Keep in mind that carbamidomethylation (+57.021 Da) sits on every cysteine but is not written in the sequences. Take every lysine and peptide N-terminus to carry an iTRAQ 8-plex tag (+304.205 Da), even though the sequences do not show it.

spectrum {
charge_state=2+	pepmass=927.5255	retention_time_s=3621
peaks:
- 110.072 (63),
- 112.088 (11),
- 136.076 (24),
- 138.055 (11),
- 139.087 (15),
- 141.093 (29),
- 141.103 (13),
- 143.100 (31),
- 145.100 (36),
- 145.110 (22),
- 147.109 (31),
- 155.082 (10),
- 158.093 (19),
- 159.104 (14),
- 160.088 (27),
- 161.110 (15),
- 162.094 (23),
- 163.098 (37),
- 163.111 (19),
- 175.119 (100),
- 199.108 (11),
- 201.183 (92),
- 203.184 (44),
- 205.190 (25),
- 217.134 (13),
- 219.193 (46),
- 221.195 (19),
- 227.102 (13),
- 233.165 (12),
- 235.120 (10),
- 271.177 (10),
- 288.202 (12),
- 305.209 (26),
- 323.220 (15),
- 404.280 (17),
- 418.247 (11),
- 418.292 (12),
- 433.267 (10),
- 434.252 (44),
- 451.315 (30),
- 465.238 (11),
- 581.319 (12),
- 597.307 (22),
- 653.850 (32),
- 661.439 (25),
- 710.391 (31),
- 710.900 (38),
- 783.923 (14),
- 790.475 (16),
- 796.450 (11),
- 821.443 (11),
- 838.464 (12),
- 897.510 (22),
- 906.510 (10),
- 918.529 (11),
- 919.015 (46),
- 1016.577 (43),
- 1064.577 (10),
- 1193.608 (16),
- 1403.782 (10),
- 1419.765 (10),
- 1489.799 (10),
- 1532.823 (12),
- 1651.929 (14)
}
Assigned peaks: immonium R-NH3 = 112.088, y1-NH3 = 158.093, y1 = 175.119, y2-NH3 = 271.177, y2 = 288.202, intact tag = 305.209, y3-NH3 = 418.247, b1 = 434.252, b2 = 581.319, b7++ = 597.307, b8++ = 653.850, y5 = 661.439, b9++ = 710.391, y11++ = 710.900, b10++ = 783.923, y6 = 790.475, b4-NH3 = 821.443, b4 = 838.464, precursor-H2O++ = 918.529, precursor-NH3++ = 919.015, y8 = 1016.577, b6 = 1064.577, b7 = 1193.608, y11-NH3 = 1403.782, b9 = 1419.765
Match: EFTRPEEIIFLR (almost certain, 99%)
PTMs: only the fixed ones; Chemical formula: C79[13C]7H136N21[15N]O23; Calculated monoisotopic mass: 1853.0354 Da; Mass error: +0.6 ppm; Organism: Homo sapiens; Order not shown by the fragments: T3-R4, P5-E6

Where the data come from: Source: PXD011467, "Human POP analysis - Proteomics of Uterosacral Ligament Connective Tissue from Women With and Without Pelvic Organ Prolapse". Sample species: Homo sapiens. Experimental condition: material: uterosacral ligament connective tissue. Protein digestion was performed with trypsin. The experiment used Q Exactive as its mass spectrometer.